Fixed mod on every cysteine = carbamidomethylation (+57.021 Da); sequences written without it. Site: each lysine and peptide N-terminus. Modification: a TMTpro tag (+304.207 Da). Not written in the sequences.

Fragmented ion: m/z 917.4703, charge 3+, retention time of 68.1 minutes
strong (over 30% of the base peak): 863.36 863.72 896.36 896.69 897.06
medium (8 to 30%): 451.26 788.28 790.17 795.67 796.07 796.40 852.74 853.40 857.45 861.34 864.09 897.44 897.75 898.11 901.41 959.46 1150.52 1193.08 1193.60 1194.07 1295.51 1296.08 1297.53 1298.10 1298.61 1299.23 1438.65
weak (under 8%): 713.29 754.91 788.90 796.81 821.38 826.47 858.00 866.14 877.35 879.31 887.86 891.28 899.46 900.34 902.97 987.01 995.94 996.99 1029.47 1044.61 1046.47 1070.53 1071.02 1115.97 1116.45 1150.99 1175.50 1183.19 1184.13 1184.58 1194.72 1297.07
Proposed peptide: SQPNLDTCAFHEQPELQK
Certainty: 0.90
Formula: C107[13C]14H190N28[15N]4O38S; Explained intensity: 26%; Cleavages seen: 7 of 17; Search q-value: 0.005; Neutral mass: 2749.389 Da; Stretches of unproven order: S1-Q2, P3-D6, T7-F10, Q13-P14, E15-Q17
Fragment annotation:
mz,ion
451.26,y1
713.29,b4-H2O
788.28,b11++
821.38,y4
826.47,b5-H2O
852.74,b12++
896.69,y12++
901.41,y5-NH3
959.46,b6
1046.47,y6
1115.97,y16++
1150.52,b17++
1175.50,y7
1438.65,b10

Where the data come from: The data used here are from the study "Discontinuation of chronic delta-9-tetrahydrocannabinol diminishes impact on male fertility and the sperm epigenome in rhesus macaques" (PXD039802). Organism of origin: Macaca mulatta. Digestion: trypsin. Recorded on Orbitrap Fusion. Fragment masses are of low resolution, good to about 0.5 m/z.